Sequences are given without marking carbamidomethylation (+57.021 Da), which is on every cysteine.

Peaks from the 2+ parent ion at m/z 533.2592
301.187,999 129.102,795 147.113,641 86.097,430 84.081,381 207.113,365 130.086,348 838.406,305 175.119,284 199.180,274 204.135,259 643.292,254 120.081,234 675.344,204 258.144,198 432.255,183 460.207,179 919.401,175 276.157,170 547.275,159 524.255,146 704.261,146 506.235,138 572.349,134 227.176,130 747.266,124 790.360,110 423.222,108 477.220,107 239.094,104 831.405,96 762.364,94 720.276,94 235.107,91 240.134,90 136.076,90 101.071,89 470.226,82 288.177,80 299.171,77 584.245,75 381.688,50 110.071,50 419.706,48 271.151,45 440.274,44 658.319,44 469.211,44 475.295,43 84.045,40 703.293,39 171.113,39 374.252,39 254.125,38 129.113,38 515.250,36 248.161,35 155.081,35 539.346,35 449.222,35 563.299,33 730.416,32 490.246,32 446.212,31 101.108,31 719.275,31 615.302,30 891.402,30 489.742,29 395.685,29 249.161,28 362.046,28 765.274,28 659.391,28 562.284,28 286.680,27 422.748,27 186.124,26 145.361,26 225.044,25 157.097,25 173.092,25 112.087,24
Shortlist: {"SFDRHFEK": 0.99}
PTMs: none
Formula: C48H68N14O14
Calculated mass: 1064.5039 Da
Explained intensity: 46%
Bond coverage: 6 of 7
Protein: Apolipoprotein B-100 (APOB, P04114)
Location: 3203-3210
Taxon: Homo sapiens
Labelled peaks: {"129.102": "y1-H2O", "147.113": "y1", "84.081": "imm. K-NH3", "207.113": "a2", "130.086": "y1-NH3", "643.292": "b5", "120.081": "imm. F", "258.144": "y2-H2O", "460.207": "b7²⁺", "919.401": "b7", "276.157": "y2", "524.255": "precursor-H2O²⁺", "506.235": "b4", "790.360": "b6", "423.222": "y3", "831.405": "y6", "762.364": "a6", "235.107": "b2", "110.071": "imm. H", "84.045": "imm. E-H2O", "129.113": "imm. R", "490.246": "y7²⁺ isotope", "101.108": "imm. K", "615.302": "a5", "489.742": "y7²⁺", "395.685": "b6²⁺", "112.087": "imm. R-NH3"}

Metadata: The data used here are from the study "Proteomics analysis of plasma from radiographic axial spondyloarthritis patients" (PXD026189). Sample: Homo sapiens. Digestion was done with trypsin. Measurements were performed with Q Exactive HF as the instrument.